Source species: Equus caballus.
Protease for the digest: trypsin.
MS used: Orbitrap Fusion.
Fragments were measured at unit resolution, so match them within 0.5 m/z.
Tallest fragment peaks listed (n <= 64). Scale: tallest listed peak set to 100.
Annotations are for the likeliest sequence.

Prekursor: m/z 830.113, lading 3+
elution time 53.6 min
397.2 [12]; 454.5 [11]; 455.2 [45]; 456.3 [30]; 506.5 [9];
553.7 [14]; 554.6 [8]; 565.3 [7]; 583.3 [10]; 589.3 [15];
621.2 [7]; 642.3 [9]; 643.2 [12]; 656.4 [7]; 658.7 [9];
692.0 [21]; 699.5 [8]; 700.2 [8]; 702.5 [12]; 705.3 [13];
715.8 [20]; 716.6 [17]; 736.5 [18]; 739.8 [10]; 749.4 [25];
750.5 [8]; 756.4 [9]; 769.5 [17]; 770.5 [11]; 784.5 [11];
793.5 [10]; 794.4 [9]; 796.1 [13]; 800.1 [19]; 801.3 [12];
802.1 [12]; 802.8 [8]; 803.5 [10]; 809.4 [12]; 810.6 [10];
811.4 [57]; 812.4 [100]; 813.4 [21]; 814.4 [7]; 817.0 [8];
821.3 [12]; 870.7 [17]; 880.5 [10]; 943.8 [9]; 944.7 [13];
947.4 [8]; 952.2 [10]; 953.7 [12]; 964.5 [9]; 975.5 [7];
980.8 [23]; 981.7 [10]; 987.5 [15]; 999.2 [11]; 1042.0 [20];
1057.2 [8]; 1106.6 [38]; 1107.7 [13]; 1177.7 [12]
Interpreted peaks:
- b(8)-H2O, 811.4
- y(9), 1106.6
- y(6), 749.4
- b(15)++, 692.0
- b(18)++, 870.7
- y(9) isotope, 1107.7
- y(15)++, 802.1
- y(10), 1177.7
- y(18)++, 953.7
- b(6), 583.3
- y(6) isotope, 750.5
- b(6)-H2O, 565.3
- b(14)++, 656.4
Matches: {"ATTPVIM[Oxidation]VGPGTGIAPFIGFIQER": "strong"}
Modified residues: oxidation on M7
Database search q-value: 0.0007
Species: Equus caballus
Neutral mass: 2487.317 Da
Stretches of unproven order: A1-I6, M7-G9, P10-I14, P16-I18, G19-R24